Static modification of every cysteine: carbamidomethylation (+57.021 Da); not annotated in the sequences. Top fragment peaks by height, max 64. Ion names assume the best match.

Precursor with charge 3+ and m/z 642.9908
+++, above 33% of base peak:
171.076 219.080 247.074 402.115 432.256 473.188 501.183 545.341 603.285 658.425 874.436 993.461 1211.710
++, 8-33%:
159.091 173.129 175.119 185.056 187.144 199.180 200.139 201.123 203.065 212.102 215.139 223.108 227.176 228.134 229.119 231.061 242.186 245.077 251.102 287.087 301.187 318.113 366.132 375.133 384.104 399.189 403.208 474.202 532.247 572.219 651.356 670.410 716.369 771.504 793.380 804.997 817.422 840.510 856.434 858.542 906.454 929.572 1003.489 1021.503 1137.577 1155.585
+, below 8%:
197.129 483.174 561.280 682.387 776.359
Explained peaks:
* 175.12 = y1
* 223.11 = a2
* 251.10 = b2
* 366.13 = b3
* 403.21 = y3
* 532.25 = y4
* 603.29 = y5
* 716.37 = y6
* 776.36 = b7-NH3
* 793.38 = b7
* 817.42 = y7
* 856.43 = y8-H2O
* 874.44 = y8
* 906.45 = b8
* 1003.49 = y9-H2O
* 1021.50 = y9
Ranked matches:
  YSDLTVNLFGTLAENNR, probability 0.99
Modified residues: none; Elemental formula: C84H131N23O29; Theoretical neutral mass: 1925.9483 Da; Error: +1.2 ppm; Backbone bonds with an ion: 11 of 16; Precursor neutral mass: 1925.951 Da

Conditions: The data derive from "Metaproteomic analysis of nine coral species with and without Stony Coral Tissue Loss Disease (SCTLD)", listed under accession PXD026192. The sample: organism: Dichocoenia stokesii; material: coral nubbin (tissue with skeleton). The enzyme used for digestion was trypsin. The data come from Orbitrap Fusion Lumos.